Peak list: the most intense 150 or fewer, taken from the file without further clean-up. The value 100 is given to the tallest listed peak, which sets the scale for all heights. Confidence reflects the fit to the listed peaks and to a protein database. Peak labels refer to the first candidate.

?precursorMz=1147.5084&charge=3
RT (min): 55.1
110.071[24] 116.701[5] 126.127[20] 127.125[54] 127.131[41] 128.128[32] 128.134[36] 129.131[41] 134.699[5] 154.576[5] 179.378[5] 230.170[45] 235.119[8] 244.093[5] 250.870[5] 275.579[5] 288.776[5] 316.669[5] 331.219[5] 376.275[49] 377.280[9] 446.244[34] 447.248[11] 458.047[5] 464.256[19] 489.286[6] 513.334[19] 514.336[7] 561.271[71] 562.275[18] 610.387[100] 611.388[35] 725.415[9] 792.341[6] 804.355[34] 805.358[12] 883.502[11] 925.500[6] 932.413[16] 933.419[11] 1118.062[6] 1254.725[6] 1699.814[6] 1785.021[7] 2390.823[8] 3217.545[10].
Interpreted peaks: 376.28 [y1 +K[TMT6plex]] | 513.33 [y2 +H] | 610.39 [y3 +P] | 725.42 [y4 +D] | 331.22 [b1 +[TMT6plex]-T] | 446.24 [b2 +D] | 561.27 [b3 +N[Deamidated]] | 804.36 [b6 +AGD] | 932.41 [b7 +Q] | 235.12 [PH internal] | 244.09 [DQ internal] | 110.07 [H immonium] | 230.17 [cleaved tag] | 126.13 [tag reporter] | 127.13 [tag reporter] | 127.13 [tag reporter] | 128.13 [tag reporter] | 128.13 [tag reporter] | 129.13 [tag reporter] | 377.28 [y1 isotope] | 447.25 [b2 isotope] | 514.34 [y2 isotope] | 562.28 [b3 isotope] | 611.39 [y3 isotope] | 805.36 [b6 isotope] | 933.42 [b7 isotope]
Hits:
#1 [TMT6plex]-TDN[Deamidated]AGDQHGGGGGGGGGAGAAGGGGGGENYDDPHK[TMT6plex]: good
PTMs: a TMT 6/10/11-plex tag on the N-terminus, deamidation on N3 and a TMT 6/10/11-plex tag on K35 | Molecular formula: C132[13C]8H208N44[15N]2O56 | Matched intensity: 84% | Bonds covered: 9 of 34 | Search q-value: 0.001 | Organism: Homo sapiens | Measured neutral mass: 3439.503 Da | Residues the ladder does not order: A4-D6, H8-D31

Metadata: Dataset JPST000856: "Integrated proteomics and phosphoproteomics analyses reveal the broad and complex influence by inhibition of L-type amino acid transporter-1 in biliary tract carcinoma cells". Taxon: Homo sapiens. Proteins were digested with trypsin. Run on Q Exactive.